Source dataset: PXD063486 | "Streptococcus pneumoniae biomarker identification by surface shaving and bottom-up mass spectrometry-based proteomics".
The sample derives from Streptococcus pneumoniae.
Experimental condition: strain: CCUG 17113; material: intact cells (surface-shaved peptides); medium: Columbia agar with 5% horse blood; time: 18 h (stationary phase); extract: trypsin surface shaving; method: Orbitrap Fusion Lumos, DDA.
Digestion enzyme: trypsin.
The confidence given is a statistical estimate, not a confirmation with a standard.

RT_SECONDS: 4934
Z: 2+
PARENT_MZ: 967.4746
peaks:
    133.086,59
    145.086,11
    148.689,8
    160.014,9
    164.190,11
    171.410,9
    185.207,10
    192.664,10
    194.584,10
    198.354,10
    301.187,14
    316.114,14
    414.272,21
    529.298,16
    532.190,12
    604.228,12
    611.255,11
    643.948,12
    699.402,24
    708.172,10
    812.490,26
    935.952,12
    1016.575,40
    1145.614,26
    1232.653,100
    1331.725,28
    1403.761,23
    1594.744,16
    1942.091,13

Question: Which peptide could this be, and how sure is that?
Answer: DTEGEAVSEGFLGLDIGPK
Conf.: confident, 99%

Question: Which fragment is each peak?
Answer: {"y3": 301.187, "internal EGE": 316.114, "y4": 414.272, "y5": 529.298, "b5": 532.190, "y7": 699.402, "y8": 812.490, "y10": 1016.575, "y11": 1145.614, "y12": 1232.653, "y13": 1331.725}

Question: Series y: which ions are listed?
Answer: y3, y4, y5, y7, y8, y10, y11, y12 and y13.

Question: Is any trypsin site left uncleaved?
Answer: It has none.

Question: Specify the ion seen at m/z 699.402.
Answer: What appears at m/z 699.402 is y7, namely the last 7 residues (GLDIGPK), charge 1+.